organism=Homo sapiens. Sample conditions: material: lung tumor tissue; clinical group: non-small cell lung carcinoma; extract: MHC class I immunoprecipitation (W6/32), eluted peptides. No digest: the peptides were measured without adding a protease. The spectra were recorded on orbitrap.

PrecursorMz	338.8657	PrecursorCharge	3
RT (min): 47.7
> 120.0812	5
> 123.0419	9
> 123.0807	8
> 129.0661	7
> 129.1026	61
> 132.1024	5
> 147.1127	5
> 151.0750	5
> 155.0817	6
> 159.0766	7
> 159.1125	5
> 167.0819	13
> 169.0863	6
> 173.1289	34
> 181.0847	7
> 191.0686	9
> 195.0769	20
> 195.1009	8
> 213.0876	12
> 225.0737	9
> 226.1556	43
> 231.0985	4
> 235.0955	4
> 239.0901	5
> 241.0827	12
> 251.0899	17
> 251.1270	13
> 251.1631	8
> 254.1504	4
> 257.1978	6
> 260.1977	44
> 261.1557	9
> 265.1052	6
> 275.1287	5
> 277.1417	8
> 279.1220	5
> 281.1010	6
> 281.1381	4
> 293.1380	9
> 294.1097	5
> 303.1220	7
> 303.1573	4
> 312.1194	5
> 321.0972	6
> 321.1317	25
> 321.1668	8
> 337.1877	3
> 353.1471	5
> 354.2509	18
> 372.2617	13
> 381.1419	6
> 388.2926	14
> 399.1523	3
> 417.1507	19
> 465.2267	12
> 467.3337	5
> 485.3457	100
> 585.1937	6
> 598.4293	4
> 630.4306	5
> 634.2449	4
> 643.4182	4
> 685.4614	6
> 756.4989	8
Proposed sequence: EEASIPKKL 99%
Modified residues: none
Elemental formula: C45H79N11O15
Theoretical neutral mass: 1013.5757 Da
Precursor error: -0.4 ppm
Matched intensity: 30%
Bond coverage: 7 of 8
Precursor neutral mass: 1013.575 Da
Interpreted peaks: 132.1024 y1, 231.0985 a2, 241.0827 b2-H2O, 260.1977 y2, 312.1194 b3-H2O, 354.2509 int(PKK), 388.2926 y3, 399.1523 b4-H2O, 467.3337 y4-H2O, 485.3457 y4, 598.4293 y5, 685.4614 y6, 756.4989 y7